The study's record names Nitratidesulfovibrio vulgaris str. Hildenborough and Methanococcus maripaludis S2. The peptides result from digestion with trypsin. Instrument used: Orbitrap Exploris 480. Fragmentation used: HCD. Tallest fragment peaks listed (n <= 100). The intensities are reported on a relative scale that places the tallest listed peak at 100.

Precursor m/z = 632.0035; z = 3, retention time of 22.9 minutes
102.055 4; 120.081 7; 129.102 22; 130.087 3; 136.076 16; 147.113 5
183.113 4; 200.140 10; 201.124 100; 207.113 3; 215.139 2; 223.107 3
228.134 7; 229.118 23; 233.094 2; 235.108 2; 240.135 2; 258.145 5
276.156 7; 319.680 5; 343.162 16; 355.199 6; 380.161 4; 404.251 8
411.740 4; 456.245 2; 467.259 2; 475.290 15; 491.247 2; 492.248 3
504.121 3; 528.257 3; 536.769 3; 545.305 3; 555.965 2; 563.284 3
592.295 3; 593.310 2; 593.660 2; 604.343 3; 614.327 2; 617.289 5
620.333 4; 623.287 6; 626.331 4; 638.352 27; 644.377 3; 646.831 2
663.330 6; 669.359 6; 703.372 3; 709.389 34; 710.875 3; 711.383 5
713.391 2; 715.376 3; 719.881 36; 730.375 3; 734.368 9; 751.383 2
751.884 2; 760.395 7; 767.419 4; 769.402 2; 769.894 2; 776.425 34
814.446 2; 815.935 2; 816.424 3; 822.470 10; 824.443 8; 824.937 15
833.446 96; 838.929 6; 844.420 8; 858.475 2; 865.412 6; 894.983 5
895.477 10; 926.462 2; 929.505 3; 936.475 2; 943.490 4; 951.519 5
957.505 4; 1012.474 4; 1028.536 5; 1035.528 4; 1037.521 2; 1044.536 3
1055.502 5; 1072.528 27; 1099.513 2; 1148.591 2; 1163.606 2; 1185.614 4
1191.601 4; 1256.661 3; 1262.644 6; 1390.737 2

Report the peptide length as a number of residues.
Number of residues: 16.

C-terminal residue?
K (lysine).

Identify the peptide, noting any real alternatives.
DLNLTRTEEIAYAKEK
P(correct): 99%
Other candidates: none close

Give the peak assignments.
102.055 (immonium E); 129.102 (y1-H2O); 130.087 (y1-NH3); 136.076 (immonium Y); 147.113 (y1); 200.140 (AK internal); 201.124 (a2); 207.113 (AY-CO internal); 215.139 (LT internal); 228.134 (LN internal); 229.118 (b2); 235.108 (AY internal); 258.145 (y2-H2O); 276.156 (y2); 319.680 (y5 2+); 343.162 (b3); 355.199 (y6 2+); 404.251 (y3); 411.740 (y7 2+); 456.245 (b4); 467.259 (y8-H2O 2+); 475.290 (y4); 492.248 (YAKE internal); 528.257 (b9-NH3 2+); 536.769 (b9 2+); 555.965 (y14 3+); 593.310 (b10 2+); 593.660 (y15 3+); 626.331 (precursor-NH3 3+); 638.352 (y5); 669.359 (y11 2+); 709.389 (y6); 710.875 (y12-H2O 2+); 711.383 (y12-H2O 2+ iso1); 713.391 (b6); 719.881 (y12 2+); 767.419 (y13-H2O 2+); 776.425 (y13 2+); 814.446 (b7); 822.470 (y7); 824.443 (y14-H2O 2+); 824.937 (y14-NH3 2+); 833.446 (y14 2+); 926.462 (b8-NH3); 943.490 (b8); 951.519 (y8); 1044.536 (a9); 1055.502 (b9-NH3); 1072.528 (b9); 1163.606 (y10-H2O); 1185.614 (b10); 1256.661 (b11)
Further peaks fit a co-eluting peptide: YSFMAATTNEK [z=2] - 491.247 (y4); 592.295 (y5); 663.330 (y6); 734.368 (y7); 865.412 (y8); 1012.474 (y9); 1099.513 (y10)